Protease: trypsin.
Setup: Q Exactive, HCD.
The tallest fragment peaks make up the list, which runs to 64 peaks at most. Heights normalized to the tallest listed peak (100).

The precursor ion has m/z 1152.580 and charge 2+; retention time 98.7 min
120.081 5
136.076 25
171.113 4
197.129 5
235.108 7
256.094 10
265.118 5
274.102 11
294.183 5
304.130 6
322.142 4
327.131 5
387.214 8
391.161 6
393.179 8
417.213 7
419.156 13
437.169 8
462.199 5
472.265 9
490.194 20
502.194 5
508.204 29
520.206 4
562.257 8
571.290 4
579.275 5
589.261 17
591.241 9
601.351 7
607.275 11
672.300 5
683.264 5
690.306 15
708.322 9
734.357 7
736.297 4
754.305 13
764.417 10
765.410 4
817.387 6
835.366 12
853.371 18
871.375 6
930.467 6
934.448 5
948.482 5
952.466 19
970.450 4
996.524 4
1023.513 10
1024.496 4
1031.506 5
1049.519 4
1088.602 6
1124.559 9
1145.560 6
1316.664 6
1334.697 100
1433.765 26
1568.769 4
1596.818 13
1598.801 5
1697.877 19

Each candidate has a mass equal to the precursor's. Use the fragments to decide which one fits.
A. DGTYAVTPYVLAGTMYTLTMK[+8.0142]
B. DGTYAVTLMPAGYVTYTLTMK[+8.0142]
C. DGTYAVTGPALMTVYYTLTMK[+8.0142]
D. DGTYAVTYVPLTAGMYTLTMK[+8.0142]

Choice D, DGTYAVTYVPLTAGMYTLTMK[+8.0142].

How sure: 0.99
Peaks accounted for:
| m/z | ion |
|---|---|
| 136.076 | Imm-Y |
| 171.113 | int. AV |
| 197.129 | int. VP |
| 235.108 | int. YA |
| 256.094 | b3-H2O |
| 265.118 | int. TY |
| 274.102 | b3 |
| 304.130 | int. GTY-H2O |
| 322.142 | int. GTY |
| 387.214 | y3 |
| 393.179 | int. GTYA |
| 419.156 | b4-H2O |
| 437.169 | b4 |
| 490.194 | b5-H2O |
| 508.204 | b5 |
| 571.290 | int. PLTAGM |
| 579.275 | a6 |
| 589.261 | b6-H2O |
| 601.351 | y5 |
| 607.275 | b6 |
| 690.306 | b7-H2O |
| 708.322 | b7 |
| 764.417 | y6 |
| 853.371 | b8-H2O |
| 871.375 | b8 |
| 934.448 | y8-H2O |
| 952.466 | y8 |
| 970.450 | b9 |
| 1023.513 | y9 |
| 1124.559 | y10 |
| 1316.664 | y12-H2O |
| 1334.697 | y12 |
| 1433.765 | y13 |
| 1596.818 | y14 |
| 1697.877 | y15 |